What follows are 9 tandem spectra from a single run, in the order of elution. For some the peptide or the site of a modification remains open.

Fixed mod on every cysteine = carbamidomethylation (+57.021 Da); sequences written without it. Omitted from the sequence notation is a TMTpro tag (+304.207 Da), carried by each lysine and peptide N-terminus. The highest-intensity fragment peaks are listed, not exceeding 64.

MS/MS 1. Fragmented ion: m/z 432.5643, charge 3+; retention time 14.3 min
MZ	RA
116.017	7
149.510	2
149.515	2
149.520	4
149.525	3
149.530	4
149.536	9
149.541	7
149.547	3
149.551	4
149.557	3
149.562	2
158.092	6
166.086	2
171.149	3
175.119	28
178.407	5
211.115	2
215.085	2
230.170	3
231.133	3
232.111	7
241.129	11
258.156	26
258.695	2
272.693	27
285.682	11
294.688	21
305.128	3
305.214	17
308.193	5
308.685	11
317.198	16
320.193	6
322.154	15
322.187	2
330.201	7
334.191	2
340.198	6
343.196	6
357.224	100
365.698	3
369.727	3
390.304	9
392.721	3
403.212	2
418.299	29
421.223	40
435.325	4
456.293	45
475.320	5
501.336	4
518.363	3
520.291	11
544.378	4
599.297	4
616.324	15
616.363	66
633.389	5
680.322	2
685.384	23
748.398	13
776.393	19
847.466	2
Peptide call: LT(-h2o)DCVVM(ox)R
Estimated confidence: medium
Alternative assignments: LTD(-h2o)CVVM(ox)R (very low)
Observed mass: 1294.671 Da
Assignments for the first candidate:
158.092 y1-NH3
175.119 y1
211.115 y3²⁺
258.156 y2-CH4SO
305.128 y2-NH3
305.214 whole tag
322.154 y2
357.224 y3-CH4SO
390.304 a1
403.212 y3-H2O
418.299 b1
421.223 y3
456.293 y4-CH4SO
501.336 b2
520.291 y4
616.324 y5-CH4SO
616.363 b3
680.322 y5
748.398 a4
776.393 b4

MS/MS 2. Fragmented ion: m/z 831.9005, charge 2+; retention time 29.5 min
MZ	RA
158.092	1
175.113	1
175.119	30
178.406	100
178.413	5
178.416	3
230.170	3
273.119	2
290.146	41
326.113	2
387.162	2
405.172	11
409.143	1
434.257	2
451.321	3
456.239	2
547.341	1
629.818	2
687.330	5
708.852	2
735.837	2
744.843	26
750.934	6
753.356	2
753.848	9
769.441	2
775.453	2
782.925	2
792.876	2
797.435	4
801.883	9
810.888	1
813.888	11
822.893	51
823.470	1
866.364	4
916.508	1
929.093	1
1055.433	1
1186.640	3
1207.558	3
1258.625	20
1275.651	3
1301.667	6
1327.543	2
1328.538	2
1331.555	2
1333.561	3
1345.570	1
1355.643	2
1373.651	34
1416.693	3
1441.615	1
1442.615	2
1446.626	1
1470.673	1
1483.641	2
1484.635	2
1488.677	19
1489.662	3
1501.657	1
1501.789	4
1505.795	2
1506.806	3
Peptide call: ELVEFAQDDDR, carrying a sodium ion in place of a proton (+21.982 Da) at an undetermined site
Estimated confidence: fairly high
Observed mass: 1661.786 Da
Assignments:
158.092 y1-NH3
175.119 y1
273.119 y2-NH3
290.146 y2
387.162 y3-H2O
405.172 y3
434.257 b1
547.341 b2
769.441 a4
797.435 b4
822.893 p-H2O²⁺
866.364 y7
1258.625 b8
1355.643 b9-H2O
1373.651 b9
1470.673 b10-H2O
1488.677 b10

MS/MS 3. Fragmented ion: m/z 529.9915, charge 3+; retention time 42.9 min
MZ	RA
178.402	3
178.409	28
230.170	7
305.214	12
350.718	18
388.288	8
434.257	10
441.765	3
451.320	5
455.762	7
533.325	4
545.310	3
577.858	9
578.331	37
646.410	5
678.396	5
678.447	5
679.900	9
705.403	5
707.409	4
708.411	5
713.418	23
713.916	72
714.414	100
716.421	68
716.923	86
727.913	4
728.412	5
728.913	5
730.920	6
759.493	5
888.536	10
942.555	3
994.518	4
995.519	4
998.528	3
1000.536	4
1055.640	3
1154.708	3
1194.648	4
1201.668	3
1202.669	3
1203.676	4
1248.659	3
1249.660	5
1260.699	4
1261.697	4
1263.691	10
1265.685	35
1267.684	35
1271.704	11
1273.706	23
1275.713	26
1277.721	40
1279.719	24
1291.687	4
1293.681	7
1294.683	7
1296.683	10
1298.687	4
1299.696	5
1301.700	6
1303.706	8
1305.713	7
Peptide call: EVLLEVQK plus a sodium ion in place of a proton (+21.982 Da), site not determined
Estimated confidence: low
Observed mass: 1586.953 Da
Assignments:
305.214 whole tag
434.257 b1
451.320 y1
533.325 b2
577.858 y7²⁺
646.410 b3
678.447 y3
759.493 b4
942.555 y5
1055.640 y6
1154.708 y7

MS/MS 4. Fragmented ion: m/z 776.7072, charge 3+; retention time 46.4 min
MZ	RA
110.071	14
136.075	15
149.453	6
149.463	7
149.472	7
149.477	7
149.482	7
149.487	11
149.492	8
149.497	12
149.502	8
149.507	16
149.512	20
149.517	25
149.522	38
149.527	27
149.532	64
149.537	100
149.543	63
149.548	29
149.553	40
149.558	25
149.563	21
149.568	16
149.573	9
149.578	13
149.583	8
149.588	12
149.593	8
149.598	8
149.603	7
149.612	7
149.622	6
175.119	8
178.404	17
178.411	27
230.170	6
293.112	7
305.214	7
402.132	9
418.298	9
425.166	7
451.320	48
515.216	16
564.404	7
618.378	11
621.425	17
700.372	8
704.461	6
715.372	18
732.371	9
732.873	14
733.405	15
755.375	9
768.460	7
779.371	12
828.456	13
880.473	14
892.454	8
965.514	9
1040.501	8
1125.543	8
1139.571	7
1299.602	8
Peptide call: LAEN(deam)FCVCHLATGDM(ox)LR
Estimated confidence: fairly high
Precursor mass error: -1.5 ppm
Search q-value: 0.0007
Observed mass: 2327.100 Da
Assignments:
110.071 H immonium
175.119 y1
305.214 whole tag
418.298 b1
618.378 b3
715.372 y7-CH4SO
733.405 b4
755.375 p-CH4SO³⁺
779.371 y7
828.456 y8-CH4SO
880.473 b5
892.454 y8
965.514 y9-CH4SO
1040.501 b6
1125.543 y10-CH4SO
1139.571 b7
1299.602 b8

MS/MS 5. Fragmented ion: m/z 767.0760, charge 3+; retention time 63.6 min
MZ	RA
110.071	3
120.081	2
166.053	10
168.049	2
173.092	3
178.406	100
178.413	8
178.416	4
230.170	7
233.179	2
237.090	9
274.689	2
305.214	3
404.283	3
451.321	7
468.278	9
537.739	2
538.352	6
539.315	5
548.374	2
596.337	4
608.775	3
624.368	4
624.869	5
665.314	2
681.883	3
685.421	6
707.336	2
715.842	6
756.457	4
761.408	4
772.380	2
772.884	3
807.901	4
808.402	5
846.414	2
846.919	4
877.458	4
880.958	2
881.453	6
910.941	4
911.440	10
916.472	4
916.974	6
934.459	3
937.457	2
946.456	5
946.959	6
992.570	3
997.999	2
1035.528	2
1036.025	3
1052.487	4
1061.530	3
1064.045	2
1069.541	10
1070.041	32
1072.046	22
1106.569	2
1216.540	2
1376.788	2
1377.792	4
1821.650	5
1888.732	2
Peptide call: no peptide assigned
Observed mass: 2298.206 Da

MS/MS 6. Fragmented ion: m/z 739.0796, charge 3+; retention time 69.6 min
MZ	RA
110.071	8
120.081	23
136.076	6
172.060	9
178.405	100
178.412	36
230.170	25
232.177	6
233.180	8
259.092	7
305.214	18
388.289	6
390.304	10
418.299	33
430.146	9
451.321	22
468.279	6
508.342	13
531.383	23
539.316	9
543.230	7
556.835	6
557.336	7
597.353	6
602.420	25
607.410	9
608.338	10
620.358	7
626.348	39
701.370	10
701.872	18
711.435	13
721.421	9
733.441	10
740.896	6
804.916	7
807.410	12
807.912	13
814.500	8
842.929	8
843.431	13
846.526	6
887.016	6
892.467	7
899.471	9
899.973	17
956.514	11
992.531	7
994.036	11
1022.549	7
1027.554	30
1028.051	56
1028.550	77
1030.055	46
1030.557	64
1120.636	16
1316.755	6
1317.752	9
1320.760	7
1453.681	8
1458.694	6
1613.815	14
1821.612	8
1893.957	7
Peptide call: LLAPDCEIIQEVGK plus a sodium ion in place of a proton (+21.982 Da), site not determined
Estimated confidence: fairly high
Observed mass: 2214.217 Da
Assignments:
305.214 whole tag
390.304 a1
418.299 b1
451.321 y1
508.342 y2
531.383 b2
602.420 b3
607.410 y3
701.370 y9²⁺
807.410 y11²⁺
807.912 y11²⁺ 13C
814.500 b5
842.929 y12²⁺
843.431 y12²⁺ 13C
899.471 y13²⁺
899.973 y13²⁺ 13C
956.514 b6-H2O
1613.815 y11

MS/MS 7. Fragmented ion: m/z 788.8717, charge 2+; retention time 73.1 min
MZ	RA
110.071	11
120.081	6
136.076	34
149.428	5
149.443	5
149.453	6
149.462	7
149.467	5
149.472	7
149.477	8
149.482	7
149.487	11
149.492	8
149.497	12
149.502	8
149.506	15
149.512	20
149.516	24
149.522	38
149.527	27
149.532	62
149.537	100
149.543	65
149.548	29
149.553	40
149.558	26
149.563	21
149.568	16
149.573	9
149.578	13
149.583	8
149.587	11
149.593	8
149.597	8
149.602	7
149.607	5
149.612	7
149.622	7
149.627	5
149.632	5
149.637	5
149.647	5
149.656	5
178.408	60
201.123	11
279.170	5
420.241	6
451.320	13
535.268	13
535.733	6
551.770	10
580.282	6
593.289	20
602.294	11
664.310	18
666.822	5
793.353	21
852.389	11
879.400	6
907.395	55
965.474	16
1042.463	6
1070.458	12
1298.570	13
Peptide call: DDEENYLDLF
Estimated confidence: high
Precursor mass error: +1.5 ppm
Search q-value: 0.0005
Observed mass: 1575.729 Da
Assignments:
120.081 F immonium
136.076 Y immonium
279.170 y2
420.241 b1
535.268 b2
664.310 b3
793.353 b4
879.400 a5
907.395 b5
1042.463 y8
1070.458 b6
1298.570 b8

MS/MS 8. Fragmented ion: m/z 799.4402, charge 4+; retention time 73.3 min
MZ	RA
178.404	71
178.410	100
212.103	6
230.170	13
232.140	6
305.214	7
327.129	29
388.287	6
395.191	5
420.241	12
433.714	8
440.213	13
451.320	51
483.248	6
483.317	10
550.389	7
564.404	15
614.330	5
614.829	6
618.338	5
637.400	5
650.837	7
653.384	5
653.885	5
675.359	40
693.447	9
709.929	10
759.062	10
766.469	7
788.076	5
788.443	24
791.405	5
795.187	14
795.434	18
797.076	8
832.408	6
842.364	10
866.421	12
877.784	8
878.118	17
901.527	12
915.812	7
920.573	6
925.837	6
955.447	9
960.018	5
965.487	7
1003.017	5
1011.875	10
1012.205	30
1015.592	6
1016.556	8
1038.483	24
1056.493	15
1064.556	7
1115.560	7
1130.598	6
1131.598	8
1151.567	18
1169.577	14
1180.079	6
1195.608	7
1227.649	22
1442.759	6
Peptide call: DLKPENLLFTDENDNLEIK with a sodium ion in place of a proton (+21.982 Da); the site is not settled
Estimated confidence: fairly high
Observed mass: 3193.732 Da
Assignments:
305.214 whole tag
420.241 b1
451.320 y1
483.317 b3²⁺
564.404 y2
650.837 y8²⁺
653.384 b6²⁺
653.885 b6²⁺ 13C
693.447 y3
709.929 b7²⁺
766.469 b8²⁺
795.187 p-NH3⁴⁺
795.434 p-NH3⁴⁺ 13C
832.408 y11²⁺
920.573 y5
925.837 y18³⁺
1115.560 y16²⁺

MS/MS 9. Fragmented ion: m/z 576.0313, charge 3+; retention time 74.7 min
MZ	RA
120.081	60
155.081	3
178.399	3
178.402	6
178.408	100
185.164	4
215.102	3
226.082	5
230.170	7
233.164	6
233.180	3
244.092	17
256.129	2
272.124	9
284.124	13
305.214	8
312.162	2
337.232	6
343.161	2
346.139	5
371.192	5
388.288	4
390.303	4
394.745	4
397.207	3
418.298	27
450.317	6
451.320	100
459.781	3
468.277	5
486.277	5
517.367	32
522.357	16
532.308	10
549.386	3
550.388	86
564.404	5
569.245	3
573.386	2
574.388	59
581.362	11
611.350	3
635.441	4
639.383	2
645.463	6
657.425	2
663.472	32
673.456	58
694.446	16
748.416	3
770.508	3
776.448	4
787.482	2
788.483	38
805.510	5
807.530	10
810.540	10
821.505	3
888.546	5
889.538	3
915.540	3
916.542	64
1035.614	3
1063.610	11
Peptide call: LVGVDQFLVK
Estimated confidence: high
Precursor mass error: +2.0 ppm
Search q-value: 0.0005
Observed mass: 1725.072 Da
Assignments:
120.081 F immonium
215.102 internal VD
244.092 internal DQ
272.124 internal GVD
305.214 whole tag
343.161 internal VDQ
371.192 internal VGVD
390.303 a1
418.298 b1
451.320 y1
517.367 b2
550.388 y2
574.388 b3
645.463 y3-H2O
663.472 y3
673.456 b4
788.483 b5
810.540 y4
888.546 a6
916.542 b6
1035.614 y6-H2O
1063.610 b7

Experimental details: This sample is of Homo sapiens origin. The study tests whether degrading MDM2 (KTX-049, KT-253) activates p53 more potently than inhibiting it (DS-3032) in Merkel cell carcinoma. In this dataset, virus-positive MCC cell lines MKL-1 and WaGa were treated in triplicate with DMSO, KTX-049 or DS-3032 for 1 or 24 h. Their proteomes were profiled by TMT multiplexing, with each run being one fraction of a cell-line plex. Digest: trypsin. Setup: Orbitrap Fusion Lumos, HCD.